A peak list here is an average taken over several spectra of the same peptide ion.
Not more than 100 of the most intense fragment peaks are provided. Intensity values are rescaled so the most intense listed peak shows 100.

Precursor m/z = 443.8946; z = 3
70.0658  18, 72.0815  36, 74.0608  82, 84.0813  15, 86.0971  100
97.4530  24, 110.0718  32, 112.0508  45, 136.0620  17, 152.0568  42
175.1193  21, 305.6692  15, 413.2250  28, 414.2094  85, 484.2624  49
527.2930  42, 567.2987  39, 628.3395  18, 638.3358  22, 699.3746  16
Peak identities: y(1) (175.12), y(3) (413.23), y(4) (484.26), b(4) (414.21), b(5) (527.29), b(6) (628.34), b(7) (699.37), y(5)-CH4SO (567.30), y(6)-CH4SO (638.34), b(6)-H2O^2 (305.67), imm. T (74.06), imm. L/I (86.10), imm. H (110.07)
Rank 1: RAGEITAM(ox)AHTR
Estimated confidence: 0.99
PTMs: oxidation on M8
Calculated monoisotopic mass: 1328.6619 Da
Intensity explained: 73%
Cleavages seen: 7 of 11
Taxon: Escherichia coli
Residues the ladder does not order: R1-E4, H10-T11

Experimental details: The sample was sourced from Escherichia coli. Spectra were acquired by HCD fragmentation.